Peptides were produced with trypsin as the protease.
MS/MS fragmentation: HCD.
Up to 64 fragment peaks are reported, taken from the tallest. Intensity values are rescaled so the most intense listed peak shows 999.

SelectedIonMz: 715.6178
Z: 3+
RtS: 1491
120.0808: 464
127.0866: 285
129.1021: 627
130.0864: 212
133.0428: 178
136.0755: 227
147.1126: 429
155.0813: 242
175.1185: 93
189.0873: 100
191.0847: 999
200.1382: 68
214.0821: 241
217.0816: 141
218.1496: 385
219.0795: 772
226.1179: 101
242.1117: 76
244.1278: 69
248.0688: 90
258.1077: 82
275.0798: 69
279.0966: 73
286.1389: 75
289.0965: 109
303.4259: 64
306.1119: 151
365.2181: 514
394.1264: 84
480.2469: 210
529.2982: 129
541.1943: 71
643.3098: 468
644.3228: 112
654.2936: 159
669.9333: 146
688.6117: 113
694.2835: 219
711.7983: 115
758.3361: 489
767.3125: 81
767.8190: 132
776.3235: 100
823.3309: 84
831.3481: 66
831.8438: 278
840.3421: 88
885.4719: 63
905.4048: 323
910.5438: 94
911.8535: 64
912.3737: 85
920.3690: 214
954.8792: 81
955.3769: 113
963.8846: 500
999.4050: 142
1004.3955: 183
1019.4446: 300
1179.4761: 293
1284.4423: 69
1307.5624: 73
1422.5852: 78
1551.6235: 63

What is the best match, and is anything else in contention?
M(ox)ASC(cam)QEDKC(cam)NFDYDFAK
Conf.: 99%

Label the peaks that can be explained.
  120.08 imm(F)
  129.10 y1-H2O+
  130.09 y1-NH3+
  133.04 imm(C(cam))
  136.08 imm(Y)
  147.11 y1+
  155.08 b2-CH4SO+
  191.08 a2+
  200.14 y2-H2O+
  218.15 y2+
  219.08 b2+
  242.11 b3-CH4SO+
  244.13 int(DK)
  248.07 int(SC(cam))
  258.11 int(QE)
  275.08 int(C(cam)N)
  279.10 int(DY)
  289.10 int(C(cam)Q)
  306.11 b3+
  365.22 y3+
  394.13 int(DYD)
  480.25 y4+
  541.19 int(FDYD)
  643.31 y5+
  654.29 y10++
  694.28 prec-CH4SO+++
  711.80 y11++
  758.34 y6+
  767.31 y12-H2O++
  767.82 y12-NH3++
  776.32 y12++
  831.35 y13-H2O++
  831.84 y13-NH3++
  840.34 y13++
  905.40 y7+
  911.85 y14-NH3++
  920.37 y14++
  954.88 y15-H2O++
  955.38 y15-NH3++
  963.88 y15++
  999.41 y16++
  1019.44 y8+
  1179.48 y9+
  1307.56 y10+
  1422.59 y11+
  1551.62 y12+

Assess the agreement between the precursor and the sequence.
A theoretical m/z of 715.6168 puts the error at +1.4 ppm.

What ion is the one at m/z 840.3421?
m/z 840.3421: y13++, the last 13 residues (QEDKCNFDYDFAK), charge 2+.